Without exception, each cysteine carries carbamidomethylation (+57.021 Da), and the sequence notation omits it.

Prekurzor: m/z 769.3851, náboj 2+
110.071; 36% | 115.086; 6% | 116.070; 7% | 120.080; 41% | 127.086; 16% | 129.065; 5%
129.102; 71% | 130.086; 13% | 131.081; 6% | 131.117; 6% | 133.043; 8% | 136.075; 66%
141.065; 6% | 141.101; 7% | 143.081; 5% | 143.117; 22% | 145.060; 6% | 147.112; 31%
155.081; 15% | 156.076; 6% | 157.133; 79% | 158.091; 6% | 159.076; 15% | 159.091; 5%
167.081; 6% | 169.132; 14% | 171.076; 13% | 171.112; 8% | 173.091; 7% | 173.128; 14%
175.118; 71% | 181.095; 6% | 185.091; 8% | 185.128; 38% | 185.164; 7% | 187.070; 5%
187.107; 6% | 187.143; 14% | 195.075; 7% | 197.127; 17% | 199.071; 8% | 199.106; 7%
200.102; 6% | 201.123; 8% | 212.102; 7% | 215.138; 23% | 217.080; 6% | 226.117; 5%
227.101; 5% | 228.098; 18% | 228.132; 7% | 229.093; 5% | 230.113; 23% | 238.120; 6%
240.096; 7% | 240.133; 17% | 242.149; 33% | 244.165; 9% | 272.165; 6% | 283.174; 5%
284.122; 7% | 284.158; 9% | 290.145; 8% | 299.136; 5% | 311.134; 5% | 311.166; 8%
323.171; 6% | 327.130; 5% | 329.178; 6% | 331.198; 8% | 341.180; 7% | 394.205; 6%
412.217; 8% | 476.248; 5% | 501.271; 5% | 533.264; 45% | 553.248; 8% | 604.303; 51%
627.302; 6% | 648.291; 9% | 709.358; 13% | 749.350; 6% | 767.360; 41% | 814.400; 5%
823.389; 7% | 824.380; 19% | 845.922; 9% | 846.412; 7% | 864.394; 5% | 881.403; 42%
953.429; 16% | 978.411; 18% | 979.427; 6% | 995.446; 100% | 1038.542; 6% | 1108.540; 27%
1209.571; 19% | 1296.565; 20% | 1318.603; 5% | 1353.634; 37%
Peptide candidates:
- AIGSTINNYAGSVDR (confident)
Mods: none
Formula: C64H104N20O24
Monoisotopic mass: 1536.7532 Da
Error: +1.6 ppm
Share of listed intensity explained: 53%
Bonds covered: 12 of 14
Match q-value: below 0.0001
Protein match: ADP,ATP carrier protein (NTT4, B5Y3T2)
Residues: 500-514
Neutral mass: 1536.756 Da
Peak assignments:
* 129.07 = AG internal
* 136.08 = immonium Y
* 143.12 = IG-CO internal
* 145.06 = GS internal
* 157.13 = a2
* 158.09 = y1-NH3
* 171.11 = IG internal
* 175.12 = y1
* 185.13 = b2
* 187.11 = SV internal
* 187.14 = TI-CO internal
* 197.13 = TI-H2O internal
* 215.14 = TI internal
* 228.13 = IN internal
* 229.09 = NN internal
* 242.15 = b3
* 290.15 = y2
* 311.17 = b4-H2O
* 329.18 = b4
* 412.22 = b5-H2O
* 476.25 = y4
* 533.26 = y5
* 604.30 = y6
* 749.35 = y7-H2O
* 767.36 = y7
* 864.39 = y8-NH3
* 881.40 = y8
* 978.41 = y9-NH3
* 995.45 = y9
* 1108.54 = y10
* 1209.57 = y11
* 1353.63 = y13

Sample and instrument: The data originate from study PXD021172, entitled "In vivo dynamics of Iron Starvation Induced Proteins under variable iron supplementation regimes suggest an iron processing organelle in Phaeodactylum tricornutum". Source organism: Phaeodactylum tricornutum. The sample: material: cells. The protease here was trypsin. Mass spectrometer: Q Exactive Plus.